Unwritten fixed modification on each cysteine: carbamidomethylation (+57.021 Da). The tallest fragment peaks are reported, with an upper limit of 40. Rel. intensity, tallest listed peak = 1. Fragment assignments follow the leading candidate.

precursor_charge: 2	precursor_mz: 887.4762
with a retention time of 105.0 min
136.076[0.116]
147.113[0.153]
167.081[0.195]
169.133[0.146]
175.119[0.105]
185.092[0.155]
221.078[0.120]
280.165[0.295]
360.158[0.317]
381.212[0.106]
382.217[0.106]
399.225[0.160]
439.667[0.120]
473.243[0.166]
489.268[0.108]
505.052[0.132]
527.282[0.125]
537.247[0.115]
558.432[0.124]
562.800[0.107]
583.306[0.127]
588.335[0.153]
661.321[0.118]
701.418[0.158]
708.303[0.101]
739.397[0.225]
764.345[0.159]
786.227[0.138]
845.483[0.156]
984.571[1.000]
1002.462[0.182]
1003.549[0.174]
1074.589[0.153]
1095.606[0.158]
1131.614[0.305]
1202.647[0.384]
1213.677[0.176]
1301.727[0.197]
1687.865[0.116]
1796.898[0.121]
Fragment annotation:
175.119,y1 +R
845.483,y9
1003.549,y11 +GT
1074.589,y12 +A
1131.614,y13 +G
1202.647,y14 +A
1301.727,y15 +V
360.158,b3 +IDM
473.243,b4 +L
Candidate peptides:
* IDMLVAGAGTGGTITGIAR (highly likely, 90%)
Calculated mass: 1772.9455 Da
Precursor error: -4.3 ppm
Backbone bonds with an ion: 8 of 18
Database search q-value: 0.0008
Source protein: Cystathionine beta-synthase (CBS, A0A671XCX4)
Protein's organism: Sparus aurata
Measured neutral mass: 1772.938 Da
Order not shown by the fragments: I1-M3, G9-T10, G11-A18

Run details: Sample species: Sparus aurata. The sample: material: liver; trial: overcrowding; time: 54 days. enzyme=trypsin. Analysis was carried out on Q Exactive.